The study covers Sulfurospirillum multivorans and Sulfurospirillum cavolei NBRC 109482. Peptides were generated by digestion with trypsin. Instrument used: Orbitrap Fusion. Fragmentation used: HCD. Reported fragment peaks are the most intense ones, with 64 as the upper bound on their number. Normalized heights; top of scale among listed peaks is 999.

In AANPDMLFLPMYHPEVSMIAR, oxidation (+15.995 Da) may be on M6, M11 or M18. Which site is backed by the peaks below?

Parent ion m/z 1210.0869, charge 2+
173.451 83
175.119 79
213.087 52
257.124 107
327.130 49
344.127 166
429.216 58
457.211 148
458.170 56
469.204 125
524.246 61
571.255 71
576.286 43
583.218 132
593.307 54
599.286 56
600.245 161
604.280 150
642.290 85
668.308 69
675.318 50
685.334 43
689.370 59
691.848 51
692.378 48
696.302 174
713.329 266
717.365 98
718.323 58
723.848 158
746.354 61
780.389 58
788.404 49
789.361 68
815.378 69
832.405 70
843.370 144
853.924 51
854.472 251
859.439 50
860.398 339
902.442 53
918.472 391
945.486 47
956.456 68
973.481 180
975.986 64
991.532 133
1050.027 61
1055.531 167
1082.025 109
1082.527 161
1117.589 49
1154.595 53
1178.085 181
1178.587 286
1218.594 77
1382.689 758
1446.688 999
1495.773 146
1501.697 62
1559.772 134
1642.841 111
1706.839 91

A modification at M18 accounts for y8 at 918.472, y9 at 1055.531 and y10 at 1218.594, whereas one at M11 does not. M18, not M6, is consistent with b8 at 860.398, y8 at 918.472 and y12 at 1446.688. Localized to M18: AANPDMLFLPMYHPEVSM[Oxidation]IAR.

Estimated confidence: firm
Peak labels: y1 175.119 | y5 593.307 | y6 692.378 | y8 918.472 | y9 1055.531 | y10 1218.594 | y11^2 675.318 | y12 1446.688 | y12^2 723.848 | y13 1559.772 | y13^2 780.389 | y14 1706.839 | y14^2 853.924 | y16^2 975.986 | y18^2 1082.025 | b3 257.124 | b5 469.204 | b6 600.245 | b7 713.329 | b8 860.398 | b9 973.481 | b13 1501.697 | y5-NH3 576.286 | y8-CH4SO 854.472 | y9-CH4SO 991.532 | y10-CH4SO 1154.595 | y12-CH4SO 1382.689 | y12-CH4SO^2 691.848 | y13-CH4SO 1495.773 | y14-CH4SO 1642.841 | y18-CH4SO^2 1050.027 | b6-NH3 583.218 | b7-NH3 696.302 | b8-NH3 843.370 | b9-NH3 956.456 | a7 685.334 | a8 832.405 | a9 945.486 | p-CH4SO^2 1178.085 | int(PD) 213.087 | int(NPD) 327.130 | int(PDM) 344.127 | int(PDML) 457.211 | int(NPDM) 458.170 | int(PDMLF) 604.280 | int(PDMLFL) 717.365 | y18^2 M+1 1082.527 | p-CH4SO^2 M+1 1178.587